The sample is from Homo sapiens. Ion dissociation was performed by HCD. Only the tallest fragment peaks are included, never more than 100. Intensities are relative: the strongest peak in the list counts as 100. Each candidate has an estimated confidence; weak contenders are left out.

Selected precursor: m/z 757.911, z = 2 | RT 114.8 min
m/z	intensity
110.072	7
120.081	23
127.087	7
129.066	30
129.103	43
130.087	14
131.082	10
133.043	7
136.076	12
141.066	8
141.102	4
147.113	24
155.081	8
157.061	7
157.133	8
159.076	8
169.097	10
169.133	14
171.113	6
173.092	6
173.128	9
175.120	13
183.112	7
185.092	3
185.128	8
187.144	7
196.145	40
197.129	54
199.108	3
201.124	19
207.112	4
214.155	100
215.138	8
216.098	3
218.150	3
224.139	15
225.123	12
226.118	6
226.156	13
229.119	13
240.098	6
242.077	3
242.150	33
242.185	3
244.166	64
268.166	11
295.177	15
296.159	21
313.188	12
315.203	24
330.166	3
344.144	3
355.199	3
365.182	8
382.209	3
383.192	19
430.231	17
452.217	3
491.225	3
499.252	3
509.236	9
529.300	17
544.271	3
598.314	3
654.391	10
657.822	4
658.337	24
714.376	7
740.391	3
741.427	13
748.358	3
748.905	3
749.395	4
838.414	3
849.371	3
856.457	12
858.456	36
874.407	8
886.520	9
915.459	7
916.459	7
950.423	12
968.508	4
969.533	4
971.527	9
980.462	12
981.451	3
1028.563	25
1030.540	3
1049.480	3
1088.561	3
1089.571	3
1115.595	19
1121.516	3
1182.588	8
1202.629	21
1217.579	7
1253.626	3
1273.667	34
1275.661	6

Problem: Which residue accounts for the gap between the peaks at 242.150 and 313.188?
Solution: Between the peaks lies a gap of 71.038, matching alanine (A), for which the residue mass is 71.037.

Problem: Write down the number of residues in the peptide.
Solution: 15 amino acid residues.

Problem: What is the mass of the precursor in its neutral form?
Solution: 1513.807 Da [(m/z − 1.00728) × 2].

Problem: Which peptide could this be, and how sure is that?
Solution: QIASSGLTVEVDAPK, probability 99%

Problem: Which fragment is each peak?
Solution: y1 (147.113); y2 (244.166); y3 (315.203); y4 (430.231); y5 (529.300); y6 (658.337); y8 (858.456); y10 (1028.563); y11 (1115.595); y12 (1202.629); y13 (1273.667); b2 (242.150); b3 (313.188); b6 (544.271); y1-H2O (129.103); y1-NH3 (130.087); y2-H2O (226.156); b2-H2O (224.139); b2-NH3 (225.123); b3-H2O (295.177); b3-NH3 (296.159); b4-H2O (382.209); b4-NH3 (383.192); b8-H2O (740.391); b10-H2O (968.508); b13-H2O (1253.626); a2 (214.155); precursor-H2O^2 (748.905); precursor-NH3^2 (749.395); int AS-CO (131.082); int AS-H2O (141.066); int AP-CO (141.102); int IA-CO (157.133); int AS (159.076); int AP (169.097); int GL (171.113); int TV-CO (173.128); int TV-H2O (183.112); int IA (185.128); int LT-CO (187.144); int LT-H2O (197.129); int TV (201.124); int LT (215.138); int VE (229.119); int TVE (330.166); int EVD (344.144)

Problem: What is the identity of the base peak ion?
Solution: Ion: a2. m/z: 214.155. Corresponds to the first 2 residues (QI), charge 1+, minus CO.

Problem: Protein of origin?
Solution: Keratin, type I cytoskeletal 18 (KRT18, P05783), residues 227 to 241.

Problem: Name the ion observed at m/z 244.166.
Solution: The ion observed at m/z 244.166 is y2. It represents the last 2 residues (PK), charge 1+.